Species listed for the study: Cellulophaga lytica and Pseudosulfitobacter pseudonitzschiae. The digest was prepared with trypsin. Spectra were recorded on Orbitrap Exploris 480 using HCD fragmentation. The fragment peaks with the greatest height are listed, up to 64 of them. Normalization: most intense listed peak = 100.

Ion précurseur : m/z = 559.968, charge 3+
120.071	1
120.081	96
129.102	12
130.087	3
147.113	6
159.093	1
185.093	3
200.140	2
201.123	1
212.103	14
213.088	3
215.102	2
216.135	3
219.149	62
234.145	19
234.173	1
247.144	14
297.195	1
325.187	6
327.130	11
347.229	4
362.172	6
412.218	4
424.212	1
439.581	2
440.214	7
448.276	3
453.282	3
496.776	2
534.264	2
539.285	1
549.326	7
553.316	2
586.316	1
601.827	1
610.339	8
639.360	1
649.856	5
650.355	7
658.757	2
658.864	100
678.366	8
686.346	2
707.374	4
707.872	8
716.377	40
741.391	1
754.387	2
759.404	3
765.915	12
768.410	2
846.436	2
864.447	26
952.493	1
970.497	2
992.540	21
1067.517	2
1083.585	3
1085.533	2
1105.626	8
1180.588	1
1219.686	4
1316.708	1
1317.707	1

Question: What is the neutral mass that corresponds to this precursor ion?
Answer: Neutral mass: 1676.882 Da; formula: (m/z − 1.00728) × 3.

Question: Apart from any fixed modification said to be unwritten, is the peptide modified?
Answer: None to report.

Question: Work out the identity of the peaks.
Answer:
mz,ion
147.113,y1
234.145,y2
347.229,y3
448.276,y4
549.326,y5
678.366,y6
864.447,y7
992.540,y8
496.776,y8^2
1105.626,y9
553.316,y9^2
610.339,y10^2
658.864,y11^2
439.581,y11^3
716.377,y12^2
765.915,y13^2
247.144,b2
362.172,b3
686.346,b6
129.102,y1-H2O
130.087,y1-NH3
216.135,y2-H2O
846.436,y7-H2O
424.212,y7-NH3^2
601.827,y10-NH3^2
649.856,y11-H2O^2
650.355,y11-NH3^2
707.374,y12-H2O^2
219.149,a2
185.093,int. DP-CO
201.123,int. IS
212.103,int. PN
213.088,int. DP
215.102,int. VD
325.187,int. PNI
327.130,int. DPN
440.214,int. DPNI
453.282,int. PNIK
639.360,int. PNIKW
120.081,imm F
159.093,imm W

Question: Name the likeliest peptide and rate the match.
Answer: FVDPNIKWETTISK (99%)